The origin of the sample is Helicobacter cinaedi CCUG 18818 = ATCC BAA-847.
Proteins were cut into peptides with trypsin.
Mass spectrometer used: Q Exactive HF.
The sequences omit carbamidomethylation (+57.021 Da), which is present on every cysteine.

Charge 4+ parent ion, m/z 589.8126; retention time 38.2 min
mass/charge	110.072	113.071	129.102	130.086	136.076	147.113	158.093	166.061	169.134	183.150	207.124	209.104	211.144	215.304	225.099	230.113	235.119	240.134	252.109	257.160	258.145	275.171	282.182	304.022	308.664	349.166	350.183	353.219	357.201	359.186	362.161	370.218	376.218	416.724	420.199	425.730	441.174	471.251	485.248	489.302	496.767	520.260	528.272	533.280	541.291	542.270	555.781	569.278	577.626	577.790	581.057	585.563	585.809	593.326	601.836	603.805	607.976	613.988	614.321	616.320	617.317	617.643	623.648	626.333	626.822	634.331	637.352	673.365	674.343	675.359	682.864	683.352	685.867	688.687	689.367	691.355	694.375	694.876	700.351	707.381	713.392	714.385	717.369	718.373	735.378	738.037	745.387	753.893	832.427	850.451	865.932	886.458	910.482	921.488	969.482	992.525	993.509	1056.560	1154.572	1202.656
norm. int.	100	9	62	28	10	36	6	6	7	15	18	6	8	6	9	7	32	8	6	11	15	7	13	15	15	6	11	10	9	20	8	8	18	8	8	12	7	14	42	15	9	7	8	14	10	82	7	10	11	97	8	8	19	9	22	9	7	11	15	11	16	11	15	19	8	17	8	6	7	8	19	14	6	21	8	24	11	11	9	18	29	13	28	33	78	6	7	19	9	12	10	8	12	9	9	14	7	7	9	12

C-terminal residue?
Lysine, K.

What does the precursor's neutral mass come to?
Subtract 1.00728 from the m/z and multiply the result by 4: 2355.221 Da.

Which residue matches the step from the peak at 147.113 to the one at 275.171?
A difference of 128.058 is observed; it matches glutamine (Q), residue mass 128.059.

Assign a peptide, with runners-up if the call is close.
RVNYTTPHNAPIAAHSHLTQK
Chance of being right: 0.99
Competing matches: nothing close

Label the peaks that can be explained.
110.072 H immonium; 129.102 y1-H2O+; 130.086 y1-NH3+; 136.076 Y immonium; 147.113 y1+; 183.150 int PI-CO; 207.124 int PH-CO; 209.104 int AH; 211.144 int PI; 225.099 int HS; 230.113 int TQ; 235.119 int PH; 252.109 int HN; 257.160 y2-H2O+; 258.145 y2-NH3+; 275.171 y2+; 282.182 int API; 308.664 b5-H2O++; 353.219 int APIA; 357.201 y6++; 370.218 b3+; 376.218 y3+; 416.724 b7++; 420.199 int PHNA; 425.730 y7++; 485.248 b8++; 489.302 y4+; 496.767 y9++; 533.280 b4+; 541.291 y15+++; 542.270 b9++; 569.278 b10-NH3++; 577.626 b16+++; 577.790 b10++; 593.326 y11-NH3++; 601.836 y11++; 616.320 b5-H2O+; 634.331 b5+; 637.352 y12++; 674.343 b12-NH3++; 682.864 b12++; 685.867 y13-NH3++; 694.375 y13++; 694.876 y13++ M+1; 707.381 a6+; 713.392 y6+; 717.369 b6-H2O+; 718.373 b13++; 735.378 b6+; 745.387 b14-NH3++; 753.893 b14++; 832.427 b7+; 850.451 y7+; 865.932 b16++; 921.488 y8+; 969.482 b8+; 992.525 y9+; 1154.572 b10+; 1202.656 y11+

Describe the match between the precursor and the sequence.
Calculation gives m/z 589.8122, hence an error of +0.7 ppm.